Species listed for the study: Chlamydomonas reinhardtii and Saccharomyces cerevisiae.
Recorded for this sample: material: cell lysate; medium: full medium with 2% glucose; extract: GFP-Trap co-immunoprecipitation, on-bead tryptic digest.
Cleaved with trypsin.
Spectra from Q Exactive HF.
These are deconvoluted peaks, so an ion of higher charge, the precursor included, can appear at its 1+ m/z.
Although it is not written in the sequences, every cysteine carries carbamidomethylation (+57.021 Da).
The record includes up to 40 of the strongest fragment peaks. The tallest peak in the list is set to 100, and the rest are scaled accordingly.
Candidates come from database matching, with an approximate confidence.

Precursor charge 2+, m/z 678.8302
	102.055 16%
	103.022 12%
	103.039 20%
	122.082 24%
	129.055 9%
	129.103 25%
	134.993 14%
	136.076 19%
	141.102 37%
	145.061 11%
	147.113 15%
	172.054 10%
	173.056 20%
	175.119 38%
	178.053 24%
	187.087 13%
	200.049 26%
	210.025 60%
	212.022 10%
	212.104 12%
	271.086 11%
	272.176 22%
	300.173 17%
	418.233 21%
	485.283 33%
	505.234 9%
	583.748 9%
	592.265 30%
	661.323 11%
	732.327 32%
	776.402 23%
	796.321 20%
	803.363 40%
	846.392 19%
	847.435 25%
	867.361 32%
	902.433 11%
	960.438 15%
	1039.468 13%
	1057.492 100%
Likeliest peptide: LWPNGQDQPSSK 0.99
Chemical formula: C59H89N17O20
Calculated mass: 1355.6470 Da
Precursor error: -0.8 ppm
Bond coverage: 6 of 11
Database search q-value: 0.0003
Measured neutral mass: 1355.646 Da
Matched peaks: 1057.49 is y10 | 129.10 is y1-H2O | 272.18 is a2 | 418.23 is y4 | 846.39 is y8 | 300.17 is b2 | 960.44 is y9 | 147.11 is y1 | 1039.47 is y10-H2O | 661.32 is y6